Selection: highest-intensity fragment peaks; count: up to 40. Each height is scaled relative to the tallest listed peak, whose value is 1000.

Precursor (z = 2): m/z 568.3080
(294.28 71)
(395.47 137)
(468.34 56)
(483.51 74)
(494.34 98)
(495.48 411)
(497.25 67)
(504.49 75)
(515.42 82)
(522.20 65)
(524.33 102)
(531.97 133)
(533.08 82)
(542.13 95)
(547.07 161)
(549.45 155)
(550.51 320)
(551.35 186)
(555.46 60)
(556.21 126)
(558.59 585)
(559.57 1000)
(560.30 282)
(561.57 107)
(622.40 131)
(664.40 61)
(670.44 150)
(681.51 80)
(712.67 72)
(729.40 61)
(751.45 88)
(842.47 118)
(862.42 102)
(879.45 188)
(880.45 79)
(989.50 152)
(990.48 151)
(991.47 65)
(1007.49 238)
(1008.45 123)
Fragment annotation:
  294.28 y2
  494.34 y4
  622.40 y6
  751.45 y7
  879.45 y8
  1007.49 y9
  504.49 y9(2+)
  729.40 b7
  842.47 b8
  989.50 b9
  862.42 y8-NH3
  497.25 b4-NH3
  495.48 b9(2+) or y9-H2O(2+)
  559.57 precursor-H2O(2+)
  880.45 y8 M+1
  1008.45 y9 M+1
Matches:
1. KQQEGASLFK (confidence 99%)
Modifications: none
Calculated mass: 1134.6033 Da
Precursor error: -1.7 ppm
Bond coverage: 8 of 9
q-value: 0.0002
Neutral mass: 1134.601 Da
Order taken from the database: G5-A6

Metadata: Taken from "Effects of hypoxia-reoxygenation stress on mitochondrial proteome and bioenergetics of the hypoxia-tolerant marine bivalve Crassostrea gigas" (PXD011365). Sample organism: Magallana gigas. The sample: material: gill mitochondria; extract: phosphoprotein-enriched mitochondrial proteins. The proteins had been digested by trypsin. MS2 resolution: low (0.5 m/z tolerance).